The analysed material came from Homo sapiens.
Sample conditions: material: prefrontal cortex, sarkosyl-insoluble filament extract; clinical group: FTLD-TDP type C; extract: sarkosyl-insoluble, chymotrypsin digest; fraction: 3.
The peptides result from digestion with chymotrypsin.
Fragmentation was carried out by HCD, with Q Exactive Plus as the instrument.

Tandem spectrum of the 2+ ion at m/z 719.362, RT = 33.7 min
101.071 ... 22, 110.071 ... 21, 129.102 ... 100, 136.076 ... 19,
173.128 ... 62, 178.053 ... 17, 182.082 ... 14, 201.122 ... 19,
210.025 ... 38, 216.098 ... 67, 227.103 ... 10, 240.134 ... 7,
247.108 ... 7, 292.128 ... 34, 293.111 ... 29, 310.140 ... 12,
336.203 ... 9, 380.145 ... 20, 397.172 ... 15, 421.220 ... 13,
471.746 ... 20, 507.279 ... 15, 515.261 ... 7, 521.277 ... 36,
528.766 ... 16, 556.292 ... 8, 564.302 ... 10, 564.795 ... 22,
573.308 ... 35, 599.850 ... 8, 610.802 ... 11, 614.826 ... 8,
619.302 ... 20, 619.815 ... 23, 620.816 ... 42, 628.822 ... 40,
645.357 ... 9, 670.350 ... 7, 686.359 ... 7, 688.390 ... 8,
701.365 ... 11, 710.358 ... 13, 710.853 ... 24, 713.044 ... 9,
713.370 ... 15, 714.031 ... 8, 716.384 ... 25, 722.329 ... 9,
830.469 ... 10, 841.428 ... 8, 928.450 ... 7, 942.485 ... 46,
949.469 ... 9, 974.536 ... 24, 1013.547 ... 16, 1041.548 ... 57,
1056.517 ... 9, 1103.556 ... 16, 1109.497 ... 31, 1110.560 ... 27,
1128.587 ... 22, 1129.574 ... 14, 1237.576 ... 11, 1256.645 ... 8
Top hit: SLKC[+57.0215]RAPEVSQY
Match confidence: confident, 99%
Modified residues: carbamidomethylation on C4
Chemical formula: C61H100N18O20S
Calculated monoisotopic mass: 1436.7082 Da
Measured neutral mass: 1436.709 Da
Order taken from the database: S1-L2, P7-E8
Ion assignments:
- Imm-Q, 101.071
- Imm-Y, 136.076
- a2, 173.128
- y1, 182.082
- b2, 201.122
- int SQ, 216.098
- int PE, 227.103
- y2-18, 292.128
- y2-17, 293.111
- y2, 310.140
- y3-17, 380.145
- y3, 397.172
- b8^2, 471.746
- b9^2, 521.277
- b10-17^2, 556.292
- b10^2, 564.795
- y10-17^2, 610.802
- y10^2, 619.302
- b11-18^2, 619.815
- b11^2, 628.822
- b5, 645.357
- a6, 688.390
- precursor-18^2, 710.358
- precursor-17^2, 710.853
- b6, 716.384
- y6, 722.329
- b8, 942.485
- y8, 949.469
- a9, 1013.547
- b9, 1041.548
- y9, 1109.497
- b10-18, 1110.560
- b10, 1128.587
- y10, 1237.576
- b11, 1256.645